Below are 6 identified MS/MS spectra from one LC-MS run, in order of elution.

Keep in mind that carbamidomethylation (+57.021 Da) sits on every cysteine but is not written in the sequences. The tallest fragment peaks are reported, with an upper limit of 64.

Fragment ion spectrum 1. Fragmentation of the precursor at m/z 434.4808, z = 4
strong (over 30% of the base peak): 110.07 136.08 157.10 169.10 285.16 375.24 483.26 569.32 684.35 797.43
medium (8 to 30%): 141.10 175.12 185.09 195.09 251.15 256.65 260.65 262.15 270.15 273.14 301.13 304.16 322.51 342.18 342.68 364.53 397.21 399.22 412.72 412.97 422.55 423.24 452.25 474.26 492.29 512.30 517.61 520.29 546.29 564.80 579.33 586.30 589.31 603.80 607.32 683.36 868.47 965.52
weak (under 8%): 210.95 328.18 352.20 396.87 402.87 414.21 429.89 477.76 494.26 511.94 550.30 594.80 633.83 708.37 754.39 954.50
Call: SPATIHYPALDGHLSR
ID confidence: 0.99
Peak annotations:
y1	175.12
y2	262.15
y3	375.24
y4	512.30
y4^2+	256.65
y5	569.32
y5^2+	285.16
y6	684.35
y6^2+	342.68
y7	797.43
y7^2+	399.22
y8	868.47
y9	965.52
y9^2+	483.26
y9^3+	322.51
y10^2+	564.80
y11^3+	422.55
y14^3+	517.61
y15^4+	412.72
b2	185.09
b6	607.32
b6^2+	304.16
y9-18^2+	474.26
b5-18	452.25
b6-18	589.31
a2	157.10
a6	579.33
int(PA-28)	141.10
int(PA)	169.10
int(GH)	195.09
int(IH)	251.15
int(PAT)	270.15
int(HY-28)	273.14
int(HY)	301.13
int(TIH)	352.20
int(PALD)	397.21
int(IHY)	414.21
int(ATIH)	423.24
int(PATIH)	520.29
int(PATIHY)	683.36
imm(H)	110.07
imm(Y)	136.08
y15^4+ 13C	412.97

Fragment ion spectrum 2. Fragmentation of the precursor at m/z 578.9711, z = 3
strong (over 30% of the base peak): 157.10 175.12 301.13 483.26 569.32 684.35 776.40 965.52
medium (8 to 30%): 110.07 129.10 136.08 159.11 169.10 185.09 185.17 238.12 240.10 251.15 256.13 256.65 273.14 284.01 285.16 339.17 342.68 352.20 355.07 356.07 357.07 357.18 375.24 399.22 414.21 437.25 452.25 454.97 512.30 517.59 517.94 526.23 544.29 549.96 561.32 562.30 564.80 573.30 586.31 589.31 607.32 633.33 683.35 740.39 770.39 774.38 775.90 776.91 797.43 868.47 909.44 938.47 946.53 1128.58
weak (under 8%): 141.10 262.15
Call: SPATIHYPALDGHLSR
ID confidence: 0.99
Peak annotations:
y1	175.12
y2	262.15
y3	375.24
y4	512.30
y4^2+	256.65
y5	569.32
y5^2+	285.16
y6	684.35
y6^2+	342.68
y7	797.43
y7^2+	399.22
y8	868.47
y9	965.52
y9^2+	483.26
y10	1128.58
y10^2+	564.80
y11^2+	633.33
y13^2+	740.39
y15^3+	549.96
b2	185.09
b3	256.13
b4	357.18
b6	607.32
b7	770.39
b9	938.47
b3-18	238.12
b4-18	339.17
b5-18	452.25
b6-18	589.31
a2	157.10
int(PA-28)	141.10
int(PA)	169.10
int(IH)	251.15
int(HY-28)	273.14
int(HY)	301.13
int(TIH)	352.20
int(IHY)	414.21
int(PATIHY)	683.35
imm(H)	110.07
imm(Y)	136.08

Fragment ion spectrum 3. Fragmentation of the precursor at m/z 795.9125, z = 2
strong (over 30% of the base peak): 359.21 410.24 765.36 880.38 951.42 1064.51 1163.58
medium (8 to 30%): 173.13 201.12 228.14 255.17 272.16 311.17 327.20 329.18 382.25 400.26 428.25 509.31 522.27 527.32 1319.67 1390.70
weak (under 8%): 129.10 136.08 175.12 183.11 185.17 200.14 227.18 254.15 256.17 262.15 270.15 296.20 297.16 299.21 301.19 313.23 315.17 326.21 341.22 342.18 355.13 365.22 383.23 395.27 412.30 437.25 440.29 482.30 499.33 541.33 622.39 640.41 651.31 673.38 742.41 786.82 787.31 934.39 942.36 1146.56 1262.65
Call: SLAGVVIADNEYPSR
ID confidence: 0.99
Peak annotations:
y1	175.12
y2	262.15
y3	359.21
y4	522.27
y5	651.31
y6	765.36
y7	880.38
y8	951.42
y9	1064.51
y10	1163.58
y11	1262.65
y12	1319.67
y13	1390.70
b2	201.12
b3	272.16
b4	329.18
b5	428.25
b6	527.32
b7	640.41
y3-17	342.18
y8-17	934.39
y10-17	1146.56
b2-18	183.11
b3-18	254.15
b4-18	311.17
b5-18	410.24
b6-18	509.31
b7-18	622.39
a2	173.13
a4	301.19
a5	400.26
a6	499.33
int(AGV)	228.14
int(GVV)	256.17
int(AGVV)	327.20
imm(Y)	136.08

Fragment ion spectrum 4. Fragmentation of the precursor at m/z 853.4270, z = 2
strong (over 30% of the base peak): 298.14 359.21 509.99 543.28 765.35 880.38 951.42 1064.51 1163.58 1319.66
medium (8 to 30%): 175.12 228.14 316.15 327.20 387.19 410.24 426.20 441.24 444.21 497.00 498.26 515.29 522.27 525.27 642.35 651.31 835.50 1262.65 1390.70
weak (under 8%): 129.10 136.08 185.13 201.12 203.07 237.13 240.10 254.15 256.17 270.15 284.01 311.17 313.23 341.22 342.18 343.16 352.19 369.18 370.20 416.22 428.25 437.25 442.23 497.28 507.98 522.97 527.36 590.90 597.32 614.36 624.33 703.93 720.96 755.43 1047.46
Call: DSLAGVVIADNEYPSR
ID confidence: 0.99
Peak annotations:
y1	175.12
y3	359.21
y4	522.27
y5	651.31
y6	765.35
y7	880.38
y8	951.42
y9	1064.51
y10	1163.58
y11	1262.65
y12	1319.66
y13	1390.70
b2	203.07
b3	316.15
b4	387.19
b5	444.21
b6	543.28
b7	642.35
b8	755.43
y3-17	342.18
b3-18	298.14
b4-18	369.18
b5-18	426.20
b6-18	525.27
b7-18	624.33
a5	416.22
a6	515.29
int(LA)	185.13
int(SL)	201.12
int(AGV)	228.14
int(GVV)	256.17
int(AGVV)	327.20
int(LAGV)	341.22
imm(Y)	136.08

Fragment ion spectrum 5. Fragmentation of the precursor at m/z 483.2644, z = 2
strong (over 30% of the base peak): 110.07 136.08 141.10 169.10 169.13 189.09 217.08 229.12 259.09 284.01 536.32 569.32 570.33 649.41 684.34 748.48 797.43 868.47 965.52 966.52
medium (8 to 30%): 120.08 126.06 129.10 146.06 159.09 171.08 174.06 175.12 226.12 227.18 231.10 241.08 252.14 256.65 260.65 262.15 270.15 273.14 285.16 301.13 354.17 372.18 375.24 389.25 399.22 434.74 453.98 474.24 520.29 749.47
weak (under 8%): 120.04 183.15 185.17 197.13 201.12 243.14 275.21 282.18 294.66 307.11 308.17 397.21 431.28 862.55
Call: PALDGHLSR
ID confidence: 0.99
Peak annotations:
y1	175.12
y2	262.15
y3	375.24
y4^2+	256.65
y5	569.32
y5^2+	285.16
y6	684.34
y7	797.43
y7^2+	399.22
y8	868.47
y8^2+	434.74
b2	169.10
b3	282.18
b4	397.21
a2	141.10
precursor	965.52
int(GHL)	308.17
imm(H)	110.07
precursor 13C	966.52

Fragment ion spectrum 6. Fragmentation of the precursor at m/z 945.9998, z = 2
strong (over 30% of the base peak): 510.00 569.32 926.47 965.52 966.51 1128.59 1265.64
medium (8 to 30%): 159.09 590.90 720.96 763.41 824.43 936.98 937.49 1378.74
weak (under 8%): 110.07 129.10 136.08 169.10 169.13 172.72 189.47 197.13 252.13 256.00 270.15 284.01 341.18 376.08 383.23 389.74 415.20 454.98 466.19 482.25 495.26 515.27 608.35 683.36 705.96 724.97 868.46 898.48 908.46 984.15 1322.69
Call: VGSPATIHYPALDGHLSR
ID confidence: 0.90
Peak annotations:
y5	569.32
y8	868.46
y9	965.52
y10	1128.59
y11	1265.64
y12	1378.74
y15^2+	824.43
b4	341.18
b8	763.41
b9	926.47
b13	1322.69
b6-18	495.26
b7-18	608.35
b9-18	908.46
a2	129.10
a9	898.48
precursor-18^2+	936.98
precursor-17^2+	937.49
int(PA)	169.10
int(PAT-18)	252.13
int(PAT)	270.15
int(PATI)	383.23
int(TIHY)	515.27
int(PATIHY)	683.36
imm(H)	110.07
imm(Y)	136.08

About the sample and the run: organism=Homo sapiens. Tandem mass spectra were obtained by HCD.